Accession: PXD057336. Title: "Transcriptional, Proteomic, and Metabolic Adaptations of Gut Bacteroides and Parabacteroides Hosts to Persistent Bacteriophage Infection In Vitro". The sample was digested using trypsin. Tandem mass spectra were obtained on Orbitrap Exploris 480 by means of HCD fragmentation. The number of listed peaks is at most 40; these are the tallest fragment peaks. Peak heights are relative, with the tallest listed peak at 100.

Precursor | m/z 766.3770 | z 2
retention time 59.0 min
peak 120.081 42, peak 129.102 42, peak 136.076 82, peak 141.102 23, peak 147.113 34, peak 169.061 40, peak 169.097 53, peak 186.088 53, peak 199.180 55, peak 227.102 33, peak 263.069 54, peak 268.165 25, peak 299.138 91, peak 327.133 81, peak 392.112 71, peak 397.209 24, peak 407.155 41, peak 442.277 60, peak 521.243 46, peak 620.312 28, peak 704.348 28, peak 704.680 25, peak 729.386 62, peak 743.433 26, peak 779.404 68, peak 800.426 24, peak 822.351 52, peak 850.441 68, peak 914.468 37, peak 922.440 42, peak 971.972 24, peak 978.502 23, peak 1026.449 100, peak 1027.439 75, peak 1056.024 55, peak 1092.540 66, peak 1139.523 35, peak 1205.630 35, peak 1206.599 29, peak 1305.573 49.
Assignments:
y1 +K: 147.113
y8: 779.404
y9 +A: 850.441
y10 +Q: 978.502
y11 +N: 1092.540
y12 +I: 1205.630
b2 +YY: 327.133
y1-H2O: 129.102
a2: 299.138
internal AGG: 186.088
Y immonium: 136.076
Putative peptide: YYINQAGGYGNLAK, fairly high, 90%
Molecular formula: C70H102N18O21
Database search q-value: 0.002
Residues whose order the peaks leave open: G7-A13